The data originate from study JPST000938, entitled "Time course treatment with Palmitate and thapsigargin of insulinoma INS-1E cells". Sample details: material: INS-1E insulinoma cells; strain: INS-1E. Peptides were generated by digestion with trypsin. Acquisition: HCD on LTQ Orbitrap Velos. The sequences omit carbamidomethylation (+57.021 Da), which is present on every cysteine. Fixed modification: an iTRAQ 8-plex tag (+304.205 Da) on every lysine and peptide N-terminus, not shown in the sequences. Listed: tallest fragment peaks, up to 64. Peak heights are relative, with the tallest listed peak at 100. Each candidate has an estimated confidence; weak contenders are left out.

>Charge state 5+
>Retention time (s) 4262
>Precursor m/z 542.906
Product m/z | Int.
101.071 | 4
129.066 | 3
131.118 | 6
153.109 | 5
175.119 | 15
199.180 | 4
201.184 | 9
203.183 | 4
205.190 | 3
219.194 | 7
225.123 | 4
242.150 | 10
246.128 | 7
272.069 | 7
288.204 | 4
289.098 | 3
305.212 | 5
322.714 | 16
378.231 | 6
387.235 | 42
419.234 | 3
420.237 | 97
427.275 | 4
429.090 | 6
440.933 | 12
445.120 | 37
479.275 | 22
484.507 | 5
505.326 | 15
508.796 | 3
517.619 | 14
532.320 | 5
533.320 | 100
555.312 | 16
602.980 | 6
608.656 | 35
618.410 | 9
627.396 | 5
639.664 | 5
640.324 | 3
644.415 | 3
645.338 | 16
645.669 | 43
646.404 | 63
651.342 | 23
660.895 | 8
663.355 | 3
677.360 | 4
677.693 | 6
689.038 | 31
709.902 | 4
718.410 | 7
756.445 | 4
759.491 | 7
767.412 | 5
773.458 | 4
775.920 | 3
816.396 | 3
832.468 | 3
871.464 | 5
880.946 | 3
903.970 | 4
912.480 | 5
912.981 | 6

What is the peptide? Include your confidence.
* DLILQCLDDKDESIRLR - confident

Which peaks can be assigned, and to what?
101.071  imm(Q)
175.119  y1
242.150  int(LQ)
288.204  y2
289.098  int(QC)
305.212  whole tag
322.714  y5++
378.231  y6-H2O++
387.235  y6++
420.237  b1
427.275  y3-NH3
440.933  y8+++
479.275  y9+++
505.326  a2
517.619  y10+++
533.320  b2
555.312  y11+++
608.656  y12+++
618.410  a3
627.396  y5-NH3
644.415  y5
646.404  b3
651.342  y13+++
660.895  y8++
663.355  int(DDK)
689.038  y14+++
709.902  y9-NH3++
718.410  y9++
756.445  y6-NH3
759.491  b4
767.412  y10-NH3++
773.458  y6
775.920  y10++
832.468  y11++
871.464  y7-NH3
903.970  y12-NH3++
912.480  y12++
912.981  y12++ M+1

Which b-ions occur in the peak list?
b1, b2, b3 and b4.

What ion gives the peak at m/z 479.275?
That's y9+++ at m/z 479.275, in other words the last 9 residues (DKDESIRLR), charge 3+.